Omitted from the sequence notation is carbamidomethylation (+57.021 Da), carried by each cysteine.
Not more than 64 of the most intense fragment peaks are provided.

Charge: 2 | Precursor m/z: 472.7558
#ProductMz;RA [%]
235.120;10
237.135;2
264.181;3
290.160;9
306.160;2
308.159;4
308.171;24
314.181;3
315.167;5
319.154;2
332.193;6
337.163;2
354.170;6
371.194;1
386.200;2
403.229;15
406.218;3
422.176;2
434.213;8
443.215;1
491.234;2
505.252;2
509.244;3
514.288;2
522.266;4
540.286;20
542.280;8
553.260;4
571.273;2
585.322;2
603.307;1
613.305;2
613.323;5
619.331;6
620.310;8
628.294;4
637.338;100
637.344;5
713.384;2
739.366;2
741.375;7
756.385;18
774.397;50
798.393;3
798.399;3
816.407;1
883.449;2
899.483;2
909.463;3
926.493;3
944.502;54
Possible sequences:
1. AVHPHAQGK (99%)
Mods: none; Molecular formula: C41H65N15O11; Monoisotopic mass: 943.4988 Da; Precursor error: -1.9 ppm; Share of listed intensity explained: 55%; Bonds covered: 7 of 8; Protein match: Transcriptional regulator, MarR family with acetyltransferase activity (Amuc_0834, B2UQD2); Species: Akkermansia muciniphila; Observed mass: 943.497 Da; Peptide ends: one end was not made by the enzyme
Annotated peaks: 290.160 = b3-H2O; 308.171 = b3; 314.181 = y3-H2O; 315.167 = y3-NH3; 332.193 = y3; 337.163 = int HAQ; 371.194 = b7 2+; 386.200 = y4-NH3; 403.229 = y4; 434.213 = int PHAQ; 443.215 = int HPHA; 491.234 = int PHAQG; 514.288 = a5; 540.286 = y5; 542.280 = b5; 585.322 = a6; 613.323 = b6; 620.310 = y6-NH3; 637.344 = y6; 713.384 = a7; 741.375 = b7; 774.397 = y7; 798.399 = b8; 944.502 = precursor

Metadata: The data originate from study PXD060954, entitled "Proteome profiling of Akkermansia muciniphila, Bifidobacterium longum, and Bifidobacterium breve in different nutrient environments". The sample was prepared from Akkermansia muciniphila ATCC BAA-835. Experimental condition: strain: ATCC BAA-835; treatment: monoculture; medium: BHI base medium; material: cell pellet; time: 24 h. Proteins were digested with trypsin. The measurements were made on timsTOF Pro.